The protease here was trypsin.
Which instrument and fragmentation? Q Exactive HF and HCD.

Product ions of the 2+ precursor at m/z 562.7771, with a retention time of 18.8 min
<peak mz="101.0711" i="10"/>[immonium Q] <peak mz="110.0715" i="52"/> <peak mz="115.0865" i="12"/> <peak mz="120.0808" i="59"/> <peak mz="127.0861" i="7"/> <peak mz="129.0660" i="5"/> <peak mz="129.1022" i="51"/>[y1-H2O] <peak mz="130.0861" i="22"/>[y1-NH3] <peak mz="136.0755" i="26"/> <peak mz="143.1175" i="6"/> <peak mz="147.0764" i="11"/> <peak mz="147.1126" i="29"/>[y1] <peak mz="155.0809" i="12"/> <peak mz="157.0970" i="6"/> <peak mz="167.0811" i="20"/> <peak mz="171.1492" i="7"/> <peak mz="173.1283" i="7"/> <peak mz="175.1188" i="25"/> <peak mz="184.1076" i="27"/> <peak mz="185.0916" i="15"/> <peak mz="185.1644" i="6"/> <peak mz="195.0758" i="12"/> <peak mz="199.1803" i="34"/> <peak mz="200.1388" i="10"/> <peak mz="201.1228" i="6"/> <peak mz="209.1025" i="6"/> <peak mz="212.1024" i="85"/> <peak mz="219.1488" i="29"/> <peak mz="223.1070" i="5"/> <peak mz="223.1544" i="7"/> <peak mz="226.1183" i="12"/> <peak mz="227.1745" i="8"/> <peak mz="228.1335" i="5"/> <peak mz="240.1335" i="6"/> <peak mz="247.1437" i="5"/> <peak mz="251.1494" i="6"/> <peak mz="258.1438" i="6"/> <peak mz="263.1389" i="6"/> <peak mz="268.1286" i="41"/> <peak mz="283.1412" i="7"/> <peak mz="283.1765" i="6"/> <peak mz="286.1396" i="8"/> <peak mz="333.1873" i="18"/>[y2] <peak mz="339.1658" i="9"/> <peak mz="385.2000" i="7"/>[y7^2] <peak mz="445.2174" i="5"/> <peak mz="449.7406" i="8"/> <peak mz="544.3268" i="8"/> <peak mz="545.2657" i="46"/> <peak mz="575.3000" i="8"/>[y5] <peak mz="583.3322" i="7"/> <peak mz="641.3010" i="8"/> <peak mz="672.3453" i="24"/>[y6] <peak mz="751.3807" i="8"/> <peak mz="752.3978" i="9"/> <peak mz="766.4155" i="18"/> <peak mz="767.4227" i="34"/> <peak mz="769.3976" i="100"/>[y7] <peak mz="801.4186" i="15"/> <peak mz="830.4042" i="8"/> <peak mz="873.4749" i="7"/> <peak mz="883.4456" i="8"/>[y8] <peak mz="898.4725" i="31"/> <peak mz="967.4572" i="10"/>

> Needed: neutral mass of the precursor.
That works out to 1123.540 Da: (m/z − 1.00728) × 2.

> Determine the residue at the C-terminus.
K, lysine.

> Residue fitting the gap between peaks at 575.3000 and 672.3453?
The interval measures 97.0453 and matches proline (P), residue mass 97.0528.

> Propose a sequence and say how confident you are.
- GSPNPPGQGWK (99%)

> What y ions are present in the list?
y1, y2, y5, y6, y7 and y8.